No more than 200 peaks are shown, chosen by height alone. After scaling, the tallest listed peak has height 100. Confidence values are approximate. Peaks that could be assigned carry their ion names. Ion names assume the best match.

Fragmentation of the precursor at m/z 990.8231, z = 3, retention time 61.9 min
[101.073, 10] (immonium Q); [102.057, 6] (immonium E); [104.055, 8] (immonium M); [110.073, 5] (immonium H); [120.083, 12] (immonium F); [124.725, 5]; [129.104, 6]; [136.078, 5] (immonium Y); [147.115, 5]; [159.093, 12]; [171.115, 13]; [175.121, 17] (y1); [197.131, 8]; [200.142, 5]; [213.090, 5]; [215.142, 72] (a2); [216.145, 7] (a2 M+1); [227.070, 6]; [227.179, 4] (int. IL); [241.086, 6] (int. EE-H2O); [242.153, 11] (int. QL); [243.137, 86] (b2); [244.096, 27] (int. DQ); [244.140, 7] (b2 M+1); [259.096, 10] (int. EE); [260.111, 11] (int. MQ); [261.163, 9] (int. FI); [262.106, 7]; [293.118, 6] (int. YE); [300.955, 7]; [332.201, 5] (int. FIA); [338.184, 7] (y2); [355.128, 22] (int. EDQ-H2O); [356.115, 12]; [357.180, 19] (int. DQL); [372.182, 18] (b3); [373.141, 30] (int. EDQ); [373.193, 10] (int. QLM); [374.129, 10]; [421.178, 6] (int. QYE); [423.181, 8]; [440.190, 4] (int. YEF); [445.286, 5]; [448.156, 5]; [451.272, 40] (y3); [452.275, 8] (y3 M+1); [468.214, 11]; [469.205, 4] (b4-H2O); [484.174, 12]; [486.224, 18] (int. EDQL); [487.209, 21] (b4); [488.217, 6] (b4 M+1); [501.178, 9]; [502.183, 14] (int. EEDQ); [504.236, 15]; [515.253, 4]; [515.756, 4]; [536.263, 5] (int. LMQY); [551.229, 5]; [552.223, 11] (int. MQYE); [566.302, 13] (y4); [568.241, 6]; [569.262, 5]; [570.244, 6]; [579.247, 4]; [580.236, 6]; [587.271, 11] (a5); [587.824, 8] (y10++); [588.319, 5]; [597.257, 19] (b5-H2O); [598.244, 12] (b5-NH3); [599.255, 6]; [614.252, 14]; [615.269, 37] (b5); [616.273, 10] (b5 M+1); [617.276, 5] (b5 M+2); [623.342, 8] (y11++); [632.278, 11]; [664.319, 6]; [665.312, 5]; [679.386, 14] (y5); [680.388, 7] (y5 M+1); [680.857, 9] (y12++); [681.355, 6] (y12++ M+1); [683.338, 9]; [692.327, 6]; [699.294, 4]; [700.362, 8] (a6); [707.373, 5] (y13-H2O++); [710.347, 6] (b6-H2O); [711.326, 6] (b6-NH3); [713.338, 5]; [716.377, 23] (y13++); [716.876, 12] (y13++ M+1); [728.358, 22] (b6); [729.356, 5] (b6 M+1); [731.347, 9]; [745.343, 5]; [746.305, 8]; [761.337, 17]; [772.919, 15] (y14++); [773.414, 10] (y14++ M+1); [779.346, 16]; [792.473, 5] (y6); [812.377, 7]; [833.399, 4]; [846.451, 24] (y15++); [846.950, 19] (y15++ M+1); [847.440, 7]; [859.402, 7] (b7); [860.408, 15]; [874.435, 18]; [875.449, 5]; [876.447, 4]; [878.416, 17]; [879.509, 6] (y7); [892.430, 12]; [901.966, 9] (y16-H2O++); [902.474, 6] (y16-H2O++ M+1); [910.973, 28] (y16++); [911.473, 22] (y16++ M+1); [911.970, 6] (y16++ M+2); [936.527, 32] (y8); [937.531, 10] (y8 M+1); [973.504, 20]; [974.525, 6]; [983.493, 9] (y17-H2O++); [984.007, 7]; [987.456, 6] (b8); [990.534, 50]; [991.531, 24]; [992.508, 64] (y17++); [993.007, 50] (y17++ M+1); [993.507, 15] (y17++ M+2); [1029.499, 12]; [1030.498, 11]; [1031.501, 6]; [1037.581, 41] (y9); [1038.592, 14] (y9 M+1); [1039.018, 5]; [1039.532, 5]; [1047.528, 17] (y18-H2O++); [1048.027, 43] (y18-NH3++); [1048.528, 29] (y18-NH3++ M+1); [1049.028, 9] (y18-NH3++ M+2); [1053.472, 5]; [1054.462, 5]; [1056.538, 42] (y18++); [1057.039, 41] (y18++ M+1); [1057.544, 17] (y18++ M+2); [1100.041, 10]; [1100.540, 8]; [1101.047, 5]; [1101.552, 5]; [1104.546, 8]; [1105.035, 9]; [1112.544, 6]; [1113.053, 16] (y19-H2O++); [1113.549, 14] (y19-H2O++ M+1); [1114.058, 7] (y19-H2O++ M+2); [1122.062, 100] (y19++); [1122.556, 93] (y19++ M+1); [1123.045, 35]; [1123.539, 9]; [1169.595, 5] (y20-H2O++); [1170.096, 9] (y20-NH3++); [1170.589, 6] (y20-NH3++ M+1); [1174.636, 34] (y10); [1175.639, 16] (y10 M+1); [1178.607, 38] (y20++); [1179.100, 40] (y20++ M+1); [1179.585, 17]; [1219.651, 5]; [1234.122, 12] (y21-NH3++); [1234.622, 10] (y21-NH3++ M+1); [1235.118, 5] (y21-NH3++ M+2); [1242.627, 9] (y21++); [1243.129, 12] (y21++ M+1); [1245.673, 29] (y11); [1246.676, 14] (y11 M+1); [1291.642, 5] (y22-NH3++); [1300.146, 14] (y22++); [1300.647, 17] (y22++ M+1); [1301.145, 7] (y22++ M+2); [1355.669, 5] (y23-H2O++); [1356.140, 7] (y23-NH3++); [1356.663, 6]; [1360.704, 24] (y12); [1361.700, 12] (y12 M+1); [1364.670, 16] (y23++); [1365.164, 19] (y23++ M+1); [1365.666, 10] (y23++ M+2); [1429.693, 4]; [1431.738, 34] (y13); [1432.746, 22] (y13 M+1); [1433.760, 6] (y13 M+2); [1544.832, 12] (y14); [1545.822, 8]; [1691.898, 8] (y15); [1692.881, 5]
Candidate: IEEDQLMQYEFIADAHTGSILDLYR [very strong, 99%]
Modified residues: none | Molecular formula: C132H200N32O44S | Calculated mass: 2969.4117 Da | Precursor error: +12.0 ppm | Bond coverage: 23 of 24 | Taxon: Carnobacterium maltaromaticum | Order not fixed by the main ion series: I1-E2

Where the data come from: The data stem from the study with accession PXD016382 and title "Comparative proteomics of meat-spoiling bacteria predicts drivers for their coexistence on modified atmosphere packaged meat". The protease used was trypsin. The mass spectrometer used was Q Exactive HF-X, with HCD as the fragmentation method.